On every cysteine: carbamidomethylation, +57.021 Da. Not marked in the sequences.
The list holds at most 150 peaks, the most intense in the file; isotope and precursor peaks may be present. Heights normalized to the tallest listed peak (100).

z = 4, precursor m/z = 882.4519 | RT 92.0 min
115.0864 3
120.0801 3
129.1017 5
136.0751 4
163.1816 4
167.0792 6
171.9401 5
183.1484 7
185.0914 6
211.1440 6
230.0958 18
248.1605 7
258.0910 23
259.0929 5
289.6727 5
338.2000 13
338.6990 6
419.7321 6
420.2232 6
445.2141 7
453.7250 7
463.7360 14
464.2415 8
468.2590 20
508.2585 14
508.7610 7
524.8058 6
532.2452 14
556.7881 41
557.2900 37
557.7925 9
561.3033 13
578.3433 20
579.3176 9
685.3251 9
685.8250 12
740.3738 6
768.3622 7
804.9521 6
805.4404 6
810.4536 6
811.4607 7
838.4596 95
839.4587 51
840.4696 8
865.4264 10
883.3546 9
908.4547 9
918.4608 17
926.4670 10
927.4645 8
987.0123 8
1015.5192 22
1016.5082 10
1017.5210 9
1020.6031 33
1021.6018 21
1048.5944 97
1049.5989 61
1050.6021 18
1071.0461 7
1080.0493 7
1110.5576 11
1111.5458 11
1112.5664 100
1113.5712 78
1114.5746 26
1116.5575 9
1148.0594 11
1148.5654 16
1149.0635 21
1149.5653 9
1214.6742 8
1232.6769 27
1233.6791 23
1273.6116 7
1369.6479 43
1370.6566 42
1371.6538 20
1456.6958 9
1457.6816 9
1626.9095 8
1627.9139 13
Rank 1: RPQPVPYPLPSPPSLPTM(+15.99)VSPCPPPEAMIETK
Reliability: 90%
PTMs: oxidation on M18 | Precursor mass error: +2.1 ppm | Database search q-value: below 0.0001 | Taxon: Toxoplasma gondii | Precursor neutral mass: 3525.778 Da
Assignments: 248.1605 = y(2)+; 918.4608 = y(8)+; 1015.5192 = y(9)+; 508.2585 = y(9)++; 1112.5664 = y(10)+; 556.7881 = y(10)++; 1369.6479 = y(12)+; 685.3251 = y(12)++; 1456.6958 = y(13)+; 1148.0594 = y(21)++; 578.3433 = b(5)+; 289.6727 = b(5)++; 338.2000 = b(6)++; 838.4596 = b(7)+; 419.7321 = b(7)++; 468.2590 = b(8)++; 1048.5944 = b(9)+; 524.8058 = b(9)++; 1232.6769 = b(11)+; 1626.9095 = b(15)+; 129.1017 = y(1)-H2O+; 1214.6742 = b(11)-H2O+; 804.9521 = b(15)-H2O++; 805.4404 = b(15)-NH3++; 1071.0461 = b(20)-NH3++; 1020.6031 = a(9)+; 183.1484 = internal-PL-CO; 185.0914 = internal-PS; 211.1440 = internal-PL; 230.0958 = internal-PC-CO; 258.0910 = internal-PC; 445.2141 = internal-PTM(+15.99)V; 532.2452 = internal-PTM(+15.99)VS; 579.3176 = internal-PSPPSL; 136.0751 = Y immonium; 259.0929 = internal-PC iso1; 338.6990 = b(6)++ iso1; 508.7610 = y(9)++ iso1; 557.2900 = y(10)++ iso1; 557.7925 = y(10)++ iso2; 685.8250 = y(12)++ iso1; 839.4587 = b(7)+ iso1; 840.4696 = b(7)+ iso2; 1021.6018 = a(9)+ iso1; 1049.5989 = b(9)+ iso1; 1050.6021 = b(9)+ iso2; 1113.5712 = y(10)+ iso1; 1114.5746 = y(10)+ iso2; 1148.5654 = y(21)++ iso1; 1149.0635 = y(21)++ iso2; 1149.5653 = y(21)++ iso3; 1233.6791 = b(11)+ iso1; 1370.6566 = y(12)+ iso1; 1371.6538 = y(12)+ iso2; 1627.9139 = b(15)+ iso1

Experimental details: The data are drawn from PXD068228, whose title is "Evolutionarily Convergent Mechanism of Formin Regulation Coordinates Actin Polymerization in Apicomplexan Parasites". Organism(s): Toxoplasma gondii ME49. Sample details: strain: ME49; extract: in-gel tryptic digest. Protein cleavage by trypsin. For these measurements the instrument was Orbitrap Eclipse.